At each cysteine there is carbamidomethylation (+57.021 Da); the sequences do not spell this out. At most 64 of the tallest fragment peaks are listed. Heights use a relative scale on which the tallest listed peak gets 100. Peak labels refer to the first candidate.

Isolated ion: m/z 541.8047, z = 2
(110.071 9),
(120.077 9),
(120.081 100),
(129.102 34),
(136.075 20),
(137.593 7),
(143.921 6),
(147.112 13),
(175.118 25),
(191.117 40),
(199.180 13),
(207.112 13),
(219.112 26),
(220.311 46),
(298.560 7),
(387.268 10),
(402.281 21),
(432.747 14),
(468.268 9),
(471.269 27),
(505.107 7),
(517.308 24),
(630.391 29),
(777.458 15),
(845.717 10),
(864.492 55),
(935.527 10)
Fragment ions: {"imm(F)": 120.081, "y1+": 175.118, "a2+": 191.117, "b2+": 219.112, "y3+": 402.281, "y7++": 432.747, "y8++": 468.268, "y4+": 517.308, "y5+": 630.391, "y6+": 777.458, "y7+": 864.492, "y8+": 935.527}
Suggested sequence: FASFIDKVR, 90%
PTMs: none
Elemental formula: C51H79N13O13
Precursor mass error: +2.6 ppm
Bonds covered: 7 of 8
Observed mass: 1081.595 Da
Order not shown by the fragments: K7-V8

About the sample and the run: The sample originates from Homo sapiens. Enzyme: trypsin.